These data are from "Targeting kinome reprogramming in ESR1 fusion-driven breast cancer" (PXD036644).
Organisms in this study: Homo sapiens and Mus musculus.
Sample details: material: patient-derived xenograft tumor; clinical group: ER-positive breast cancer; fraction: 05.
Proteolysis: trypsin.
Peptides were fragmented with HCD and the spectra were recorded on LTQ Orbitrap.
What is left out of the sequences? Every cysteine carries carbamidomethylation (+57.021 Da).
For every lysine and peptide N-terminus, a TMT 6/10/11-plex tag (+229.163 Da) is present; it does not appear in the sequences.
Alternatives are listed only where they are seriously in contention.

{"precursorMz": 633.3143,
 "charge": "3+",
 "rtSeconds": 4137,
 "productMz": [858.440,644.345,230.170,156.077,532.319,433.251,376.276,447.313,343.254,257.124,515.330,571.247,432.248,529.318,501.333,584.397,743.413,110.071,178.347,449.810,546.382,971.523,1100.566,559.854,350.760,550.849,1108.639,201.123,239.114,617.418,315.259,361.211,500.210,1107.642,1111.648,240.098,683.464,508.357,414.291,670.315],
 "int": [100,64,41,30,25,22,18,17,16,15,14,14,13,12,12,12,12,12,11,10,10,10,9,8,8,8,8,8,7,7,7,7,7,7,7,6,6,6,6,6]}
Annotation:
156.077 y1 +H
257.124 y2 +T
500.210 y4 +NE
571.247 y5 +A
670.315 y6 +V
343.254 b1 +L
414.291 b2 +A
529.318 b3 +D
644.345 b4 +D
743.413 b5 +V
858.440 b6 +D
971.523 b7 +L
1100.566 b8 +E
239.114 y2-H2O
315.259 a1
110.071 immonium H
230.170 whole tag
Putative peptide: LADDVDLEQVANETH (prob. 99%)
Chemical formula: C77[13C]4H129N20[15N]O31 | Error: -3.0 ppm | Explained intensity: 59% | Backbone bonds with an ion: 13 of 14 | Species: Homo sapiens